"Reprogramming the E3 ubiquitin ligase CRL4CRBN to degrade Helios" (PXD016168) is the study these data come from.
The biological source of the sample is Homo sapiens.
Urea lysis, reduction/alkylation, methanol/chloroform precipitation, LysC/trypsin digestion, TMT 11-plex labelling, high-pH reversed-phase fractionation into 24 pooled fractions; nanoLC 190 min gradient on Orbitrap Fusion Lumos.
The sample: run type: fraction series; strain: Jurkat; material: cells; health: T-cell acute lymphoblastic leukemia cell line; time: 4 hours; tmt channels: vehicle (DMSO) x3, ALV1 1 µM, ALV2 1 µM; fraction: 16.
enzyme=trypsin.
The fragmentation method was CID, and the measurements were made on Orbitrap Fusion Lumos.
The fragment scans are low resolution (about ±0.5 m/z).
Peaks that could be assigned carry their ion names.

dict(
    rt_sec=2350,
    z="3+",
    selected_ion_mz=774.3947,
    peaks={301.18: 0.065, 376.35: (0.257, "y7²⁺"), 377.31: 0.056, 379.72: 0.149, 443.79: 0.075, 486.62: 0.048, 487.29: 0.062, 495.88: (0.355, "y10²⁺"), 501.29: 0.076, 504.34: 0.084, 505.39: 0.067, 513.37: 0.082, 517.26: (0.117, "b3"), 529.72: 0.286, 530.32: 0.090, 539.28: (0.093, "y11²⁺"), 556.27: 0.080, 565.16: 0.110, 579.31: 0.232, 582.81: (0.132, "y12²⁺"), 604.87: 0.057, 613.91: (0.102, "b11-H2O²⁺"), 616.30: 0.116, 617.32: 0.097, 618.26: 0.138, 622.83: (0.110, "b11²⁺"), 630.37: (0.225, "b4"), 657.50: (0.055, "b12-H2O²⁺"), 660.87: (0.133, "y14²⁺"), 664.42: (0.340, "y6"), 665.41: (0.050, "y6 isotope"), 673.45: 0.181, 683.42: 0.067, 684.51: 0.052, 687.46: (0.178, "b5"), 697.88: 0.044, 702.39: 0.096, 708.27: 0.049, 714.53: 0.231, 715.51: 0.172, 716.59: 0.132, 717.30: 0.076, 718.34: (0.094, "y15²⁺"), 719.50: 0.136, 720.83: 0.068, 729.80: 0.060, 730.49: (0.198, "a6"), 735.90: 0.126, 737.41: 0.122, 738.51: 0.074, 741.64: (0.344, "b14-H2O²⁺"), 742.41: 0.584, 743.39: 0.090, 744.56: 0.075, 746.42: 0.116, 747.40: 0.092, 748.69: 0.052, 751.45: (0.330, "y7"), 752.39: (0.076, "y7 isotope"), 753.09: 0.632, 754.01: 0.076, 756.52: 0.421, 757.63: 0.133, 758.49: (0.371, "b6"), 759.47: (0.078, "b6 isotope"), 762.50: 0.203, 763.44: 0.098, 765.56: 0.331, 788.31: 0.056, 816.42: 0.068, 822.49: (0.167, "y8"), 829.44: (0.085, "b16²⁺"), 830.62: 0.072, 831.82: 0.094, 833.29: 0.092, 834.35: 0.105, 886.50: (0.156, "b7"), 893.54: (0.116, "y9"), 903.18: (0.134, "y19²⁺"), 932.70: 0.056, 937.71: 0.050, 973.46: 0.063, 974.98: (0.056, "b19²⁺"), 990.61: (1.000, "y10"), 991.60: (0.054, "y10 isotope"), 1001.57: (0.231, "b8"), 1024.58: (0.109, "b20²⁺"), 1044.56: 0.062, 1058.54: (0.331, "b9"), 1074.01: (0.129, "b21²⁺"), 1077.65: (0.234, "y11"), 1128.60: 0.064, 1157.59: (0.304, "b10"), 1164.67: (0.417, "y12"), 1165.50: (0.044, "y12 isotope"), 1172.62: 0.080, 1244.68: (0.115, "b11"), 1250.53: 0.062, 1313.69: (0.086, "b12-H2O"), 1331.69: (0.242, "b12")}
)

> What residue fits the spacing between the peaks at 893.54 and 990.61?
The gap equals 97.07 and corresponds to proline (P), which has a residue mass of 97.05.

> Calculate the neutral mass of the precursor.
2320.162 Da, where the mass equals 3 times (m/z − 1.00728).

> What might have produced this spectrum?
  (tmt)-GDDLGAQDGVSSPAASPGHVVR - 99%

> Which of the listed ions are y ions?
y6, y7, y8, y9, y10, y11, y12, y14, y15 and y19.

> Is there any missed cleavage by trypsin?
No.

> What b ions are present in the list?
b3, b4, b5, b6, b7, b8, b9, b10, b11, b12, b16, b19, b20 and b21.